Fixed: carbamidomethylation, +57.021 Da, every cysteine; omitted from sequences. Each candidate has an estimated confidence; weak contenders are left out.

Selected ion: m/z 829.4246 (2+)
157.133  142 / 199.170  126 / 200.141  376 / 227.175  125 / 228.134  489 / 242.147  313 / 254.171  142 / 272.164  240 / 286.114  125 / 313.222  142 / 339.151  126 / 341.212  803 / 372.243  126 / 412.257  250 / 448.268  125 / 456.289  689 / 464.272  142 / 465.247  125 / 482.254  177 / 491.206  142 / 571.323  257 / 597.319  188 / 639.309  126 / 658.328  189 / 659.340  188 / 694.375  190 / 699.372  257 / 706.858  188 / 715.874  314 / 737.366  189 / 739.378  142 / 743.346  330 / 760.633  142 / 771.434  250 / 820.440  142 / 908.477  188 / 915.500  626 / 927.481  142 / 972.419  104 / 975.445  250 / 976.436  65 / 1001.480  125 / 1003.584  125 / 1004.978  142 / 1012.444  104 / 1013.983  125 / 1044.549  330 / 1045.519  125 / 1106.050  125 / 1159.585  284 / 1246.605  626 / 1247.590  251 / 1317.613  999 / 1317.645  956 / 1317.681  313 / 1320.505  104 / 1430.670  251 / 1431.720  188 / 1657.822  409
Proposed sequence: NLIASDESGLSDPLAR
Assignment confidence: 0.99
Other possibilities: n/a
Formula: C69H116N20O27
Mass error: +1.7 ppm
Cleavages seen: 8 of 15
From protein: C2 domain-containing protein (T265_08582, A0A074ZD10)
Measured neutral mass: 1656.835 Da
Order not fixed by the main ion series: N1-L2, S5-D6, S8-G9, L10-S11, P13-R16
Peak annotations:
157.133  142 [n/a] / 199.170  126 [n/a] / 200.141  376 [a2] / 227.175  125 [LI internal] / 228.134  489 [b2] / 242.147  313 [n/a] / 254.171  142 [n/a] / 272.164  240 [n/a] / 286.114  125 [n/a] / 313.222  142 [a3] / 339.151  126 [n/a] / 341.212  803 [b3] / 372.243  126 [n/a] / 412.257  250 [b4] / 448.268  125 [n/a] / 456.289  689 [y4] / 464.272  142 [n/a] / 465.247  125 [n/a] / 482.254  177 [b5-NH3] / 491.206  142 [n/a] / 571.323  257 [y5] / 597.319  188 [n/a] / 639.309  126 [n/a] / 658.328  189 [n/a] / 659.340  188 [n/a] / 694.375  190 [n/a] / 699.372  257 [n/a] / 706.858  188 [y14-H2O 2+] / 715.874  314 [y14 2+] / 737.366  189 [n/a] / 739.378  142 [n/a] / 743.346  330 [b7] / 760.633  142 [n/a] / 771.434  250 [y7] / 820.440  142 [n/a] / 908.477  188 [n/a] / 915.500  626 [y9] / 927.481  142 [n/a] / 972.419  104 [n/a] / 975.445  250 [n/a] / 976.436  65 [n/a] / 1001.480  125 [n/a] / 1003.584  125 [n/a] / 1004.978  142 [n/a] / 1012.444  104 [n/a] / 1013.983  125 [n/a] / 1044.549  330 [y10] / 1045.519  125 [n/a] / 1106.050  125 [n/a] / 1159.585  284 [n/a] / 1246.605  626 [y12] / 1247.590  251 [n/a] / 1317.613  999 [y13] / 1317.645  956 [n/a] / 1317.681  313 [n/a] / 1320.505  104 [n/a] / 1430.670  251 [n/a] / 1431.720  188 [n/a] / 1657.822  409 [n/a]

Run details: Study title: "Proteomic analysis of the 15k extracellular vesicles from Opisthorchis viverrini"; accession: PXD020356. organism=Opisthorchis viverrini. 15k EVs trypsin-shaved for surface peptides; sonicated to release cargo; pellet solubilised in Triton X-100/SDS for membrane proteins; SDS-PAGE in-gel digestion; Zip-Tip desalting; nanoLC C18 3-40% acetonitrile gradient; TripleTOF 6600 positive-mode IDA. The sample: material: extracellular vesicles pelleting at 15,000 g (microvesicles); extract: EV cargo (luminal) proteins. Cleaved with trypsin. Run on TripleTOF 6600.